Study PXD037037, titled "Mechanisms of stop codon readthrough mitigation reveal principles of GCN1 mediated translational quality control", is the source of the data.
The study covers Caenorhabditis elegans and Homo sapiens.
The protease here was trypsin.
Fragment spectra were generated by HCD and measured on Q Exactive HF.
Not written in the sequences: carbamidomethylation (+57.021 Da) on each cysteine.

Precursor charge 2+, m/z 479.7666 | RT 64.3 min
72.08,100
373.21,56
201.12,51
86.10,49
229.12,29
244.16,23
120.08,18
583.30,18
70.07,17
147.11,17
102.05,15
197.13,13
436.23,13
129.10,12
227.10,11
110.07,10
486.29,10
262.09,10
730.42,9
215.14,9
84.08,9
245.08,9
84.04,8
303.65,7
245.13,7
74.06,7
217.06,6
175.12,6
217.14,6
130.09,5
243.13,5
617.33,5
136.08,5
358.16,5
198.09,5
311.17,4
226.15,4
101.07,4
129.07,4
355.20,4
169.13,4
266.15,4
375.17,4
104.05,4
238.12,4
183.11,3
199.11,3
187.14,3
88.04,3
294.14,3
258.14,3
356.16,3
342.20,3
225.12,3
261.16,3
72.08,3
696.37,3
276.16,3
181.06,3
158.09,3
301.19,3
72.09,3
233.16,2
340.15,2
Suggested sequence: VELMLPEK [0.99]
Elemental formula: C43H75N9O13S
Error: -1.9 ppm
Share of listed intensity explained: 67%
Stretches of unproven order: V1-E2
Assignments: {"70.07": "imm(P)", "72.08": "imm(V)", "84.04": "imm(E-H2O)", "84.08": "imm(K-NH3)", "86.10": "imm(L/I)", "102.05": "imm(E)", "104.05": "imm(M)", "129.10": "y1-H2O", "130.09": "y1-NH3", "147.11": "y1", "199.11": "internal PE-CO", "201.12": "a2", "215.14": "internal EL-CO", "217.14": "internal LM-CO", "225.12": "internal EL-H2O", "227.10": "internal PE", "229.12": "b2", "243.13": "internal EL", "245.13": "internal LM", "258.14": "y2-H2O", "276.16": "y2", "342.20": "b3", "355.20": "y3-H2O", "373.21": "y3", "486.29": "y4", "617.33": "y5", "730.42": "y6"}